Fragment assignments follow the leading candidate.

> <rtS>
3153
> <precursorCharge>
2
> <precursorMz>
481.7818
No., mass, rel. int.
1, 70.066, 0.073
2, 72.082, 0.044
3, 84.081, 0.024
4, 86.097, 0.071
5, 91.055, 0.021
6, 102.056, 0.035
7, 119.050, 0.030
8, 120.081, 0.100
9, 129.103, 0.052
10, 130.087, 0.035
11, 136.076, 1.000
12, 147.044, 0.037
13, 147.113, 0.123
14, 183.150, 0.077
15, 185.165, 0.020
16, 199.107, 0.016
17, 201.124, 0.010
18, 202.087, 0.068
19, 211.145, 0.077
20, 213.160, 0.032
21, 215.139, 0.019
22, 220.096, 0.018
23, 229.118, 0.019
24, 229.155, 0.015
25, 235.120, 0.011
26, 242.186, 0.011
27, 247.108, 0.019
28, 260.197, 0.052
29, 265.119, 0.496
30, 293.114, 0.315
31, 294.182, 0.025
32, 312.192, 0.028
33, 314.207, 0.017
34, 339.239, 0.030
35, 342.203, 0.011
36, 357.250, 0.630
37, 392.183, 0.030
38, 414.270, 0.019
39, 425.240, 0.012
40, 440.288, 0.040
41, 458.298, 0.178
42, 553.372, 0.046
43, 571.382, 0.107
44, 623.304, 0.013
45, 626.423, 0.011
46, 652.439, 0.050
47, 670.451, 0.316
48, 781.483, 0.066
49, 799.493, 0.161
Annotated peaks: Y immonium = 136.076 | y3 = 357.250 | a2 = 265.119 | y6 = 670.451 | b2 = 293.114 | y4 = 458.298 | y7 = 799.493 | y1 = 147.113 | y5 = 571.382 | internal PL = 211.145 | internal PL-CO = 183.150 | P immonium = 70.066 | L/I immonium = 86.097 | y7-H2O = 781.483 | y2 = 260.197 | y1-H2O = 129.103 | y6-H2O = 652.439 | y5-H2O = 553.372 | V immonium = 72.082 | y4-H2O = 440.288 | E immonium = 102.056 | y1-NH3 = 130.087 | internal VL = 213.160 | b3 = 392.183 | y3-H2O = 339.239 | internal LTP = 312.192 | internal LTP-H2O = 294.182 | K-NH3 immonium = 84.081 | internal VL-CO = 185.165 | internal LT = 215.139 | internal EV = 229.118 | internal VLT = 314.207 | internal TP = 199.107 | y2-H2O = 242.186 | internal EVL = 342.203 | internal EV-CO = 201.124
Best candidate: YEVLTPLK (prob. 0.99)
Chemical formula: C46H75N9O13; Monoisotopic mass: 961.5484 Da; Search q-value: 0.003; From protein: Amelogenin, X isoform (AMELX, Q99217); Order not shown by the fragments: none

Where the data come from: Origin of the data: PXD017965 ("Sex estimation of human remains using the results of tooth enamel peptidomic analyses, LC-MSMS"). Sampled organism(s): Homo sapiens. Conditions of this sample: material: tooth enamel (archaeological remains). Take into account that no protease digestion was applied to these peptides. The instrument used was Q Exactive.